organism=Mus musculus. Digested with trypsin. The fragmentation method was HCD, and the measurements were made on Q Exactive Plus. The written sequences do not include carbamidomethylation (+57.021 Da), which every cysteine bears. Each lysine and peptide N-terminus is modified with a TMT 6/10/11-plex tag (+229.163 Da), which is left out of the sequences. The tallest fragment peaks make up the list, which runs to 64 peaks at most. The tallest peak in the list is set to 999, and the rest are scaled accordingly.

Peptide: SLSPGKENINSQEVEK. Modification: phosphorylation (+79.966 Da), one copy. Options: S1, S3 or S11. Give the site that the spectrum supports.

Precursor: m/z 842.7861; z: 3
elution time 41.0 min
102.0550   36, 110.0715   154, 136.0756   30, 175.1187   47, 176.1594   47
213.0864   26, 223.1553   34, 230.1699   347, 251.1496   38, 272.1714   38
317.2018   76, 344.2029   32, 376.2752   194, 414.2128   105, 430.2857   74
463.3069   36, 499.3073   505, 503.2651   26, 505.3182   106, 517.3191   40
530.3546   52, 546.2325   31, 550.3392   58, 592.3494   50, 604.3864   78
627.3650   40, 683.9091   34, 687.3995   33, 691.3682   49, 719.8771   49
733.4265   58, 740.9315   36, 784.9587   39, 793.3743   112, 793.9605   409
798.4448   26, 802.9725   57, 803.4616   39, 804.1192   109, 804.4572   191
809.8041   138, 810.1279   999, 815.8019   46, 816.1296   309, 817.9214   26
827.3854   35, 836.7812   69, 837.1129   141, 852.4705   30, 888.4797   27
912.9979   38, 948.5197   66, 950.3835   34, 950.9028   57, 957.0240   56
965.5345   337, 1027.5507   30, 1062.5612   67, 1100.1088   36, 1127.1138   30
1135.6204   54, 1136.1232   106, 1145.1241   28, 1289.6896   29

A fit to b1 at 317.2018 and b2 at 430.2857 is obtained with S3 and not with S1. Looking at y6 at 948.5197, y13++ at 965.5345 and y7 at 1062.5612, the match is with S3, not with S11. S3 bears the modification, and the peptide is SLS[Phospho]PGKENINSQEVEK.

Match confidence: firm
Assigned peaks:
  102.0550 imm(E)
  230.1699 intact tag
  317.2018 b1
  376.2752 y1
  430.2857 b2
  499.3073 b3-H3PO4
  505.3182 y2
  604.3864 y3
  627.3650 b8-H3PO4++
  683.9091 b9-H3PO4++
  733.4265 y4
  740.9315 b10-H3PO4++
  810.1279 parent-H3PO4+++
  836.7812 parent-H2O+++
  837.1129 parent-NH3+++
  912.9979 b13-H3PO4++
  948.5197 y6
  957.0240 y13-NH3++
  965.5345 y13++
  1062.5612 y7
  1289.6896 y9